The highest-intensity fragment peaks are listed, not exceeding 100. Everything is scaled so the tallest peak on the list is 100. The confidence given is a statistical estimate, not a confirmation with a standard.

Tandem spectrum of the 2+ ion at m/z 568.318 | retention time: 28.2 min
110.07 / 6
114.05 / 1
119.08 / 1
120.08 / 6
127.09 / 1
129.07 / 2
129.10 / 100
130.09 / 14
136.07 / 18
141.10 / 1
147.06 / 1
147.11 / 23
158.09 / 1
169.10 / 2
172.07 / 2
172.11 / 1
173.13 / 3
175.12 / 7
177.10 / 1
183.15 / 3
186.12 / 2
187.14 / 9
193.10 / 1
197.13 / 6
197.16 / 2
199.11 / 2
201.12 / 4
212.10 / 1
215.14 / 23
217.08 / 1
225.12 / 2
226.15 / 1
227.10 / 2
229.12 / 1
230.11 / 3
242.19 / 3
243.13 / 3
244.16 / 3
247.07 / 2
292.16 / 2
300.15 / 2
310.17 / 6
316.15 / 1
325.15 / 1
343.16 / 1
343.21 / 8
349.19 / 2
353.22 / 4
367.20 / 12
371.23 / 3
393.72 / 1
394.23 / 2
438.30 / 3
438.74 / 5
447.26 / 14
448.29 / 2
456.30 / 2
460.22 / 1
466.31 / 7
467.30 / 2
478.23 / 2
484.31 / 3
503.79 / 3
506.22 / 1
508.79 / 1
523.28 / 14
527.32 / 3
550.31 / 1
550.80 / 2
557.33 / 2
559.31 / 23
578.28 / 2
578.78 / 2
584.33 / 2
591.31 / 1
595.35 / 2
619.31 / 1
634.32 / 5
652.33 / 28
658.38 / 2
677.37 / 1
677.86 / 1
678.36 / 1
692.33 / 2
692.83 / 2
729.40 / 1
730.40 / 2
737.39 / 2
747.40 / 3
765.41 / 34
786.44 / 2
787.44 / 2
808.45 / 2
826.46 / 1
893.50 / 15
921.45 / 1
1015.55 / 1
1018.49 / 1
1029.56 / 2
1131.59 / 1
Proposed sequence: ELKIEGVGYK
Certainty: very strong
Molecular formula: C52H86N12O16 | Precursor neutral mass: 1134.621 Da
Fragment annotation:
129.10  y1-H2O
130.09  y1-NH3
136.07  imm(Y)
147.11  y1
215.14  a2
225.12  b2-H2O
242.19  int(LK)
243.13  b2
292.16  y2-H2O
300.15  int(IEG)
310.17  y2
343.16  int(EGVG)
349.19  y3-H2O
353.22  b3-H2O
367.20  y3
371.23  b3
438.74  y8-NH3++
447.26  y8++
484.31  b4
503.79  y9++
523.28  y5
559.31  parent-H2O++
595.35  b5-H2O
634.32  y6-H2O
652.33  y6
747.40  y7-H2O
765.41  y7
808.45  b8-H2O
826.46  b8
893.50  y8

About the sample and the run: The proteins had been digested by trypsin. The instrument in this experiment was Orbitrap Exploris 480; ions were fragmented by HCD.